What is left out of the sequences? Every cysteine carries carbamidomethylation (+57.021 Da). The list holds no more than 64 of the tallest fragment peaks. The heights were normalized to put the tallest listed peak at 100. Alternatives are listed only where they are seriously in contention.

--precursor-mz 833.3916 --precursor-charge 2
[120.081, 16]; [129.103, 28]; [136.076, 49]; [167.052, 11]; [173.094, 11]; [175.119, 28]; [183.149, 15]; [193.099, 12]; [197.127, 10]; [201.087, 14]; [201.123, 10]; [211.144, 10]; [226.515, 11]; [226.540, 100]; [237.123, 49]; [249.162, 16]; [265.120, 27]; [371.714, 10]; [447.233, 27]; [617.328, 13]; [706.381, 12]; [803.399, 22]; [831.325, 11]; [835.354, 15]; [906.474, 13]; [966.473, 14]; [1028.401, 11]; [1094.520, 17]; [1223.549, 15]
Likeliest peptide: EALEEQYWDVLDR
Estimated probability: 99%
Chemical formula: C74H108N18O26
Theoretical neutral mass: 1664.7682 Da
Mass error: +0.3 ppm
Matched intensity: 31%
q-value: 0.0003
Residues whose order the peaks leave open: E1-A2, L3-E4, D9-D12
Peak assignments:
[120.081, 16] n/a; [129.103, 28] n/a; [136.076, 49] imm Y; [167.052, 11] n/a; [173.094, 11] a2; [175.119, 28] y1; [183.149, 15] n/a; [193.099, 12] n/a; [197.127, 10] n/a; [201.087, 14] b2; [201.123, 10] n/a; [211.144, 10] n/a; [226.515, 11] n/a; [226.540, 100] n/a; [237.123, 49] n/a; [249.162, 16] n/a; [265.120, 27] n/a; [371.714, 10] n/a; [447.233, 27] n/a; [617.328, 13] y5; [706.381, 12] n/a; [803.399, 22] y6; [831.325, 11] n/a; [835.354, 15] n/a; [906.474, 13] n/a; [966.473, 14] y7; [1028.401, 11] n/a; [1094.520, 17] y8; [1223.549, 15] y9

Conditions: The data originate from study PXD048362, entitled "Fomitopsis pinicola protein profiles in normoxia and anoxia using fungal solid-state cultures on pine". The analysed material came from Fomitopsis pinicola. The protein sample was treated with trypsin for digestion. Measured on Orbitrap Exploris 480.